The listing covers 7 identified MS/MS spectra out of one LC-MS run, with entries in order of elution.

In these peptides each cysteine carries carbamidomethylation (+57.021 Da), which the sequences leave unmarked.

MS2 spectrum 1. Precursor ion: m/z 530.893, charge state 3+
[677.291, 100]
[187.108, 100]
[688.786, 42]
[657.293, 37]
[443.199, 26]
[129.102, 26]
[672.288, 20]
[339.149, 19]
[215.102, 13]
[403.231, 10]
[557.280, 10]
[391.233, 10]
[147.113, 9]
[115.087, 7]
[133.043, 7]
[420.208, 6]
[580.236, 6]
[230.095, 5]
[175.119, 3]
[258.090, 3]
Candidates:
#1 DVGRNDPCPCGSEK	90%
Assignments: 147.11: y1, 420.21: y4, 580.24: y5, 677.29: y6, 339.15: y6^2+, 688.79: y12^2+, 215.10: b2, 657.29: b6, 129.10: y1-H2O, 187.11: a2, 230.10: int PC-CO, 258.09: int PC, 443.20: int GRND, 133.04: immonium C(cam)

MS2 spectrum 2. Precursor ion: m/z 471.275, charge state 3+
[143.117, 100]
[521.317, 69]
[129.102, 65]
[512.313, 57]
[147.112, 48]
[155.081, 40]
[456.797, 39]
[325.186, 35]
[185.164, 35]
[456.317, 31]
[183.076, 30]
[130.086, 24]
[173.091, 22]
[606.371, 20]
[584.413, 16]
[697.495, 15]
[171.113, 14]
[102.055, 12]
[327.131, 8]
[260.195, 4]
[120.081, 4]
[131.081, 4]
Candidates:
#1 EAGIESQIKPVLK	99%
Assignments: 147.11: y1, 260.20: y2, 456.32: y4, 584.41: y5, 697.50: y6, 456.80: y8^2+, 521.32: y9^2+, 606.37: y11^2+, 129.10: y1-H2O, 130.09: y1-NH3, 512.31: y9-H2O^2+, 183.08: b2-H2O, 102.06: a1, 173.09: a2, 143.12: int GI-CO, 171.11: int GI

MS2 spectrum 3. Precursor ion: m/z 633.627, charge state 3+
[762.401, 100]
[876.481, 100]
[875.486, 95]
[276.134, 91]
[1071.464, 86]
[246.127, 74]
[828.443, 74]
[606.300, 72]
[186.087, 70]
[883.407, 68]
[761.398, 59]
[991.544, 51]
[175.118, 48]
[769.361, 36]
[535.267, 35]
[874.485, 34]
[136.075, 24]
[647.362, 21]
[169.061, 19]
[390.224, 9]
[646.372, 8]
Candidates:
#1 GQMGAAQALGMNYAQTMR	90%
Assignments: 175.12: y1, 535.27: y4, 606.30: y5, 769.36: y6, 883.41: y7, 1071.46: y9, 186.09: b2, 169.06: b2-NH3, 136.08: immonium Y

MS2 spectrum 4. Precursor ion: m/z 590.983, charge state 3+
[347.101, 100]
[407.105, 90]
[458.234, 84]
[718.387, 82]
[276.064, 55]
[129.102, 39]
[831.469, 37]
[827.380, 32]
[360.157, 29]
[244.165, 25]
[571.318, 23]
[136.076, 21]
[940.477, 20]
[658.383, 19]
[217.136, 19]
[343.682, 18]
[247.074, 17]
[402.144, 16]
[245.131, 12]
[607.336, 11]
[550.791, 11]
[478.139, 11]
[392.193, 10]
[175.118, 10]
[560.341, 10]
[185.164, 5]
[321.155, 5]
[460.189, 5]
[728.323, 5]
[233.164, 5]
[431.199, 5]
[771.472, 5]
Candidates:
#1 SEGKGPGDVLIFLPGER	90%
Assignments: 175.12: y1, 458.23: y4, 571.32: y5, 718.39: y6, 831.47: y7, 728.32: b8, 827.38: b9, 940.48: b10

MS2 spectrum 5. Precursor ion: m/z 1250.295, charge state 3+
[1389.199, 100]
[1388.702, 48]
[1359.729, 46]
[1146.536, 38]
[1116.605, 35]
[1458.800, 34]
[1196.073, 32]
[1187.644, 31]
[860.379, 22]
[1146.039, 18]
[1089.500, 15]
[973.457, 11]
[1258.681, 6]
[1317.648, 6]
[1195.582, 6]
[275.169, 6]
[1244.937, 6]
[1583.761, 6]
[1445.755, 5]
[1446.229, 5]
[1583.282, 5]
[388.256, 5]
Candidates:
#1 TLIEQCDIPVFHDDQHGTAIVTAAGMINALEIAGK	90%
Assignments: 275.17: y3, 388.26: y4, 1116.61: y11, 1187.64: y12, 1258.68: y13, 1359.73: y14, 1458.80: y15, 1388.70: y27^2+, 860.38: b7, 973.46: b8, 1089.50: b19^2+, 1146.04: b20^2+, 1195.58: b21^2+, 1146.54: b20^2+ isotope, 1389.20: y27^2+ isotope

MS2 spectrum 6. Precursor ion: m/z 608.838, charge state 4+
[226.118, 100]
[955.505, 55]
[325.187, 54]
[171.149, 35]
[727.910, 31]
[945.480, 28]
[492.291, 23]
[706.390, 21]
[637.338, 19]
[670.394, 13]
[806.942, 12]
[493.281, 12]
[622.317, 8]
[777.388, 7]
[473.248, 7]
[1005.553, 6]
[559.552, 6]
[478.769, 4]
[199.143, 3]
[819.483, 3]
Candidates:
#1 VVPQVPAESADAALKHIVDGFLR	90%
Assignments: 492.29: y4, 706.39: y6, 819.48: y7, 478.77: y8^2+, 670.39: y12^2+, 727.91: y13^2+, 806.94: y15^2+, 955.51: y18^2+, 637.34: y18^3+, 199.14: b2, 171.15: a2, 226.12: int PQ, 325.19: int VPQ, 622.32: int PQVPAE

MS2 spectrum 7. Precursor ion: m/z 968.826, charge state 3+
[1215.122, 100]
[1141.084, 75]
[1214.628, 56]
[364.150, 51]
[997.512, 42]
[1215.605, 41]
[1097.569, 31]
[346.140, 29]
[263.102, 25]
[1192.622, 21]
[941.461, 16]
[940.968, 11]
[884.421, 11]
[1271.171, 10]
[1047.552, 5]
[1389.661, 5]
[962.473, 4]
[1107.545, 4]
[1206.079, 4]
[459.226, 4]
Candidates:
#1 FDTLFSTVLINNMGKESEEFKWLR	90%
Assignments: 884.42: y14^2+, 940.97: y15^2+, 997.51: y16^2+, 1097.57: y18^2+, 1141.08: y19^2+, 1214.63: y20^2+, 1271.17: y21^2+, 263.10: b2, 364.15: b3, 346.14: b3-H2O, 459.23: b4-H2O, 1215.12: y20^2+ isotope

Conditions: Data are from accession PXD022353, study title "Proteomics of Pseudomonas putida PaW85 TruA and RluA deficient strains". Taxonomy: Pseudomonas putida KT2440. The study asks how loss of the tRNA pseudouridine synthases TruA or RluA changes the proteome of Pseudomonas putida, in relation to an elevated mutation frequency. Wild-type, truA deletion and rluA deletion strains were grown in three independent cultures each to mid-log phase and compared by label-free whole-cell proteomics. Conditions of this sample: strain: PaW85 (KT2440 isogenic); material: whole cells; genotype: truA deletion; medium: M9 glucose + casamino acids; time: mid-log phase. Digestion protease: trypsin. MS used: LTQ Orbitrap XL.